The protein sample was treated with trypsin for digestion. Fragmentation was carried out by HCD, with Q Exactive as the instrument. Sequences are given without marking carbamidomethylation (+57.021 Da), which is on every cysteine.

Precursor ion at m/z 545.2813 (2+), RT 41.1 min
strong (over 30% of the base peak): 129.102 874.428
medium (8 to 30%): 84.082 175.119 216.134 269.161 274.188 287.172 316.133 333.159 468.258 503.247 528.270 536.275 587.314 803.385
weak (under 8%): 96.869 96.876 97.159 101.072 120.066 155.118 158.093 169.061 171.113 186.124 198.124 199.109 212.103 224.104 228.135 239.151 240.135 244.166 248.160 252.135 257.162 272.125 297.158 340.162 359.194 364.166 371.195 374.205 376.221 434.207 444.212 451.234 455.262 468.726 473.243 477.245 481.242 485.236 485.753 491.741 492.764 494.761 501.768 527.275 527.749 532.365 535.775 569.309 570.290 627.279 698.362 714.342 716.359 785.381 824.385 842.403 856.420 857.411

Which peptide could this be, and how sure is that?
SKASEPNQKT, probability 99%

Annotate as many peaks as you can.
y8+ (874.428), b2+ (216.134), y5+ (587.314), b5+ (503.247), precursor-H2O++ (536.275), K-NH3 immonium (84.082), y7+ (803.385), b3-H2O+ (269.161), int. PNQK (468.258), b3+ (287.172), b2-H2O+ (198.124), y2+ (248.160), b8+ (842.403), int. PNQ (340.162), y6+ (716.359), y9++ (501.768), y1+ (120.066), b5-H2O+ (485.236), b2-NH3+ (199.109), Q immonium (101.072), y8-H2O+ (856.420), b4+ (374.205), b7+ (714.342), int. QK (257.162), b8-H2O+ (824.385), y5-NH3+ (570.290), int. PN (212.103), b9++ (485.753), y3+ (376.221), y3-NH3+ (359.194), y9-H2O++ (492.764), y5-H2O+ (569.309), y7-H2O+ (785.381)

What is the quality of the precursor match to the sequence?
Calculated m/z 545.2804 implies an error of +1.7 ppm.